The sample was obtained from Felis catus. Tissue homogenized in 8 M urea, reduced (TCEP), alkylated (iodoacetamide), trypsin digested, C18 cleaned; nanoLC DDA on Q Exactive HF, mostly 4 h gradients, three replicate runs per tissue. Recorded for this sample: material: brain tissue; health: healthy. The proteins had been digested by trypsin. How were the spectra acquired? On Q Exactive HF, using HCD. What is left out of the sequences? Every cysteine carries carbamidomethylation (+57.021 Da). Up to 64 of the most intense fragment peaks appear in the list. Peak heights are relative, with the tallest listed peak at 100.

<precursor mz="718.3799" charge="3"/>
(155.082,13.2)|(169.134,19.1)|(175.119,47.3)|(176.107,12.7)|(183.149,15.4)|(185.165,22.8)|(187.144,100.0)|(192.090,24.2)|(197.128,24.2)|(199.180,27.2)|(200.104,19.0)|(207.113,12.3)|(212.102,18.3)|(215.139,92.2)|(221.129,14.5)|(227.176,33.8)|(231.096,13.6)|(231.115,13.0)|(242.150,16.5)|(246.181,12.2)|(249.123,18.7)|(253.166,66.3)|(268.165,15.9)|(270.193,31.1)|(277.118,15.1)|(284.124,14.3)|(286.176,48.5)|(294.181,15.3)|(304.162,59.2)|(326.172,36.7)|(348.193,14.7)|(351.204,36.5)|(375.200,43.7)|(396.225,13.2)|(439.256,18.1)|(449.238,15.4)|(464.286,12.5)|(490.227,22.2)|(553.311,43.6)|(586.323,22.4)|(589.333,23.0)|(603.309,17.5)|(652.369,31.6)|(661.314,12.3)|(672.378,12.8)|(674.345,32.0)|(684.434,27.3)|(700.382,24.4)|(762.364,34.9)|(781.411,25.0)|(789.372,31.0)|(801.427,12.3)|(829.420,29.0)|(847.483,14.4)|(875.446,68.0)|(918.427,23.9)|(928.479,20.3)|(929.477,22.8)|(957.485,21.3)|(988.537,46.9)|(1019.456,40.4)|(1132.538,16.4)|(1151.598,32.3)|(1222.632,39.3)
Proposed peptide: ILLQGTPVAQLTEDAIDAER 99%
Modifications: none; Error: -9.1 ppm; Explained intensity: 24%; Bonds covered: 11 of 19; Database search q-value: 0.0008; Source protein: Complement C3 (C3, A0ABI8ASK7); Position in protein: 981-1000; Organism: Felis catus; Order not fixed by the main ion series: L3-Q10
Labelled peaks: y1 (175.119), y2 (304.162), y3 (375.200), y4 (490.227), y5 (603.309), y6 (674.345), y7 (789.372), y8 (918.427), y9 (1019.456), y10 (1132.538), b2 (227.176), a2 (199.180), PVA internal (268.165), PVAQ internal (396.225)